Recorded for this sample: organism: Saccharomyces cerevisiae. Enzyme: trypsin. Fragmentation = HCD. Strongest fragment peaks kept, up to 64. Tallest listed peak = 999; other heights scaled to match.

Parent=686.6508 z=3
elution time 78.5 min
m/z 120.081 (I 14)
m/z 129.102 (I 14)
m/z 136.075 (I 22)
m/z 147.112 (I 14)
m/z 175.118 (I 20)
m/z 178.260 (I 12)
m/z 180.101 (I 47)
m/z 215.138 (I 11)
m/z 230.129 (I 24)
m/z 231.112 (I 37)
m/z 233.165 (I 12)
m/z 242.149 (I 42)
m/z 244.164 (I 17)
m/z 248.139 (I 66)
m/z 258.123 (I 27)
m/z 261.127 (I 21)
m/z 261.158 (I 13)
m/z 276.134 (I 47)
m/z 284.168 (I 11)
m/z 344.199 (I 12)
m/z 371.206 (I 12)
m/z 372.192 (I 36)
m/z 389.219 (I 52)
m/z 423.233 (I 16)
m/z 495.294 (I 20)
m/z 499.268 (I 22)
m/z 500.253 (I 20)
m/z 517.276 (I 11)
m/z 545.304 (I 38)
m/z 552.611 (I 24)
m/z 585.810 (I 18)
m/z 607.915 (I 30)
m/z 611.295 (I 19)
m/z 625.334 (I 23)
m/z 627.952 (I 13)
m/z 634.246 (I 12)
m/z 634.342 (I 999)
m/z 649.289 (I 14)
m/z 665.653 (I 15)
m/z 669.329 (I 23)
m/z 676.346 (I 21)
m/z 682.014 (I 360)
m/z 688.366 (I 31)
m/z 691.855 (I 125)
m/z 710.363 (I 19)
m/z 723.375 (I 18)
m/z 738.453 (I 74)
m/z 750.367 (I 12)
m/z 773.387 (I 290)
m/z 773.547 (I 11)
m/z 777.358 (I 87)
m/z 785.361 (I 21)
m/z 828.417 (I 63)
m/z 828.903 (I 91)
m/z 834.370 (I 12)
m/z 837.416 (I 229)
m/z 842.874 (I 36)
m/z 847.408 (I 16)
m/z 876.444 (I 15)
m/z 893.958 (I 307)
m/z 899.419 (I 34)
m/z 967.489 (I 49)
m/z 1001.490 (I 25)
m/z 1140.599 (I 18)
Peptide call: LM(+15.99)IDDDSKNYHVWSYR (prob. 90%)
Chemical formula: C91H132N24O29S
Mass error: -0.3 ppm
Matched intensity: 5%
Order not fixed by the main ion series: L1-M2, D5-H11, W13-Y15
Interpreted peaks: [(175.118, "y1"), (611.295, "y4"), (710.363, "y5"), (785.361, "y12++"), (842.874, "y13++"), (899.419, "y14++"), (261.127, "b2"), (834.370, "y13-NH3++"), (136.075, "imm Y")]